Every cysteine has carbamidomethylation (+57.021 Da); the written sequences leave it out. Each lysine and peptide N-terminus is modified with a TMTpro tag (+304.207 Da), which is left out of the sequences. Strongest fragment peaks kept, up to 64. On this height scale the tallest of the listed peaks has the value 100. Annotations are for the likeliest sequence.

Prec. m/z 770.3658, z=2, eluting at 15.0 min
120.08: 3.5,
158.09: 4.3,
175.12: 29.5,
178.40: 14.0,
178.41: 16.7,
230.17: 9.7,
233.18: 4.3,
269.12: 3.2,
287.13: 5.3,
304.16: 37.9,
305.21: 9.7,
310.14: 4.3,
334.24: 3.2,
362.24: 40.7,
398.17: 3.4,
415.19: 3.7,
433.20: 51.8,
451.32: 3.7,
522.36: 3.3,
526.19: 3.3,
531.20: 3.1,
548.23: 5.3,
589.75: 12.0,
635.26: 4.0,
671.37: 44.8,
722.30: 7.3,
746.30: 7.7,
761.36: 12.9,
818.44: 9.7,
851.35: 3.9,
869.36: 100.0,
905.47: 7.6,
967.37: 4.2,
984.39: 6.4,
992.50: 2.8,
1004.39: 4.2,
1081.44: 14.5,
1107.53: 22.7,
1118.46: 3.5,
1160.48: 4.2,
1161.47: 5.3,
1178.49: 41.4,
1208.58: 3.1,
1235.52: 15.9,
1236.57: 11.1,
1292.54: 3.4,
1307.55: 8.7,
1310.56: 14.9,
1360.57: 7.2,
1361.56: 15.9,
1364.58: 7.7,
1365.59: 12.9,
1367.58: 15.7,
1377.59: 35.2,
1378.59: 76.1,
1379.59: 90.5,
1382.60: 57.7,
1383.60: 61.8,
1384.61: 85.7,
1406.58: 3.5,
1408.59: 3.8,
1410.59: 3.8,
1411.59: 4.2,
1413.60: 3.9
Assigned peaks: 120.08 (imm. F) | 158.09 (y1-NH3) | 175.12 (y1) | 287.13 (y2-NH3) | 304.16 (y2) | 305.21 (tag ion) | 310.14 (int. PPD) | 334.24 (a1) | 362.24 (b1) | 415.19 (y3-H2O) | 433.20 (y3) | 531.20 (y4-NH3) | 548.23 (y4) | 589.75 (y10++) | 635.26 (y5) | 671.37 (b4) | 722.30 (y6) | 761.36 (parent-H2O++) | 818.44 (b5) | 851.35 (y7-H2O) | 869.36 (y7) | 905.47 (b6) | 967.37 (y8-NH3) | 984.39 (y8) | 992.50 (b7) | 1081.44 (y9) | 1107.53 (b8) | 1160.48 (y10-H2O) | 1161.47 (y10-NH3) | 1178.49 (y10) | 1208.58 (a9) | 1236.57 (b9)
Proposed peptide: GPPDFSSDEER
Est. probability: 0.99
Calculated monoisotopic mass: 1538.7174 Da
Mass error: -0.2 ppm
Explained intensity: 46%
Bonds covered: 10 of 10
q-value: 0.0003
Protein: Lamina-associated polypeptide 2, isoform alpha (TMPO, P42166)
Residues: 61-71
Taxon: Homo sapiens
Neutral mass: 1538.717 Da

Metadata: Organism of origin: Homo sapiens. Conditions of this sample: strain: HCT116; material: cell lysate; extract: soluble fraction after 48-58 °C heat gradient; multiplexed treatments: water control, O-acetyl-ADP-ribose, ADP-ribose, nicotinamide, NAD, AMP (1 mM each). The proteins were cleaved with trypsin. Instrument = Orbitrap Fusion Lumos; fragmentation = HCD.